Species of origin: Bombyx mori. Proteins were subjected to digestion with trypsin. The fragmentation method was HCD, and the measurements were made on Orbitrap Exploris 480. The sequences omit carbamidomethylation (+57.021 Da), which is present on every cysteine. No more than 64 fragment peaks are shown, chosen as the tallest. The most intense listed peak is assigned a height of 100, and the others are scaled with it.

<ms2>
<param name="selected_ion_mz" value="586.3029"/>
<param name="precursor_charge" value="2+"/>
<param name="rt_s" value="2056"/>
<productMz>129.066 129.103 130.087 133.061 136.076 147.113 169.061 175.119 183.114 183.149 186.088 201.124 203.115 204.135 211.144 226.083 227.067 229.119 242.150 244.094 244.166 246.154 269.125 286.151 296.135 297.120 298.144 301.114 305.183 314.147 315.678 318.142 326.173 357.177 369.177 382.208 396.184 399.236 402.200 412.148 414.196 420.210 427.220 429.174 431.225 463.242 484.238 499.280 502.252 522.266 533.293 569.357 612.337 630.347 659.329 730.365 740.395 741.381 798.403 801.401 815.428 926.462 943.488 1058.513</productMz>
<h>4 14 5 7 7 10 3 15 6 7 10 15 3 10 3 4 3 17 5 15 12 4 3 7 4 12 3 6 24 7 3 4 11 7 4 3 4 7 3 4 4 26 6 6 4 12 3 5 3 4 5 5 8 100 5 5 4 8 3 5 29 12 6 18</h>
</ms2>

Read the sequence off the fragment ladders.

Precursor m/z 586.3029, charge 2+, neutral mass 1170.591 Da.

y series from the C-terminal end, starting value H2O + H+ (19.018):
y1 147.113: +128.095 = K
y2 204.135: +57.022 = G
y3 305.183: +101.048 = T
y4 420.210: +115.027 = D
y5 533.293: +113.083 = L/I
y6 630.347: +97.054 = P
y8 815.428: +185.081 = a gap that fits A + N, or G + Q (order open)
y9 943.488: +128.060 = Q
y10 1058.513: +115.025 = D
Whole peptide (MH+) minus the last y ion: 113.09 = L/I

b-ion ladder, read starting at the N-terminus, from a single proton (1.007):
b2 229.119: +228.112 = a gap that fits D + L/I, or E + V, or M + P (order open)
b3 357.177: +128.058 = Q
b4 414.196: +57.019 = G

b 414.196 plus y 630.347 differs from the neutral mass plus two protons by 128.06 = Q

Spectrum assigned to IDQGQPIDTGK (calc. 1170.588 Da). The ladders do not distinguish L from I.

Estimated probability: 99%
Fragment annotation: y6 = 630.347, y8 = 815.428, y4 = 420.210, y3 = 305.183, y10 = 1058.513, b2 = 229.119, a2 = 201.124, int(DQ) = 244.094, y1-H2O = 129.103, y9-NH3 = 926.462, y9-H2O++ = 463.242, int(PID) = 326.173, int(QG) = 186.088, y1 = 147.113, y2 = 204.135, y7-NH3 = 741.381, y6-H2O = 612.337, b3 = 357.177, int(PI-CO) = 183.149, int(QGQ) = 314.147, int(DQGQ) = 429.174, int(PIDT) = 427.220, y9 = 943.488, int(DQG) = 301.114, y1-NH3 = 130.087, y5 = 533.293, y7-H2O = 740.395, b4 = 414.196, y6++ = 315.678, int(PIDTG) = 484.238, y4-H2O = 402.200, y8-NH3 = 798.403, int(PI) = 211.144